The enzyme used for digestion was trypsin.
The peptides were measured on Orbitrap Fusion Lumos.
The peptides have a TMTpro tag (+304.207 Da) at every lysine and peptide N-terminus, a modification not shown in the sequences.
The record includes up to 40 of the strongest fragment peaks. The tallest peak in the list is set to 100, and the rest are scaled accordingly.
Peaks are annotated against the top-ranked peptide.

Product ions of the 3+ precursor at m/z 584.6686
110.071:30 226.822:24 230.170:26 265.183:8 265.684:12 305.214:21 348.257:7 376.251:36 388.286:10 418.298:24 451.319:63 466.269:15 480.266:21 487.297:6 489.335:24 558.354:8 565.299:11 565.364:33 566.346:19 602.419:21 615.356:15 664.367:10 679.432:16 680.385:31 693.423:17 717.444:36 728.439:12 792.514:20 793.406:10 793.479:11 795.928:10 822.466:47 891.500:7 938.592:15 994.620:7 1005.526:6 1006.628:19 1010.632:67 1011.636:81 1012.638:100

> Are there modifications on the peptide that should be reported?
No modifications to list.

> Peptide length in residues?
Number of residues: 9.

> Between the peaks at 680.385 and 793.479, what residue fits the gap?
Gap 113.094: leucine or isoleucine (L/I), residue mass 113.084.

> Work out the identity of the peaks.
451.319 (y(1)); 680.385 (y(3)); 793.479 (y(4)); 418.298 (b(1)); 565.364 (b(2)); 693.423 (b(3)); 822.466 (b(4)); 480.266 (b(5)^2); 110.071 (immonium H); 305.214 (tag ion)

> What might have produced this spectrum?
* LFQEHIDNK (prob. 95%)
* LFQEHINDK (prob. 5%)

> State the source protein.
Tetratricopeptide repeat protein (Bd3409, Q6MHX5), residues 375 to 383.

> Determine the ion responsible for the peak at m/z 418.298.
The ion b(1) gives the peak at m/z 418.298; it corresponds to the first residue (L), charge 1+.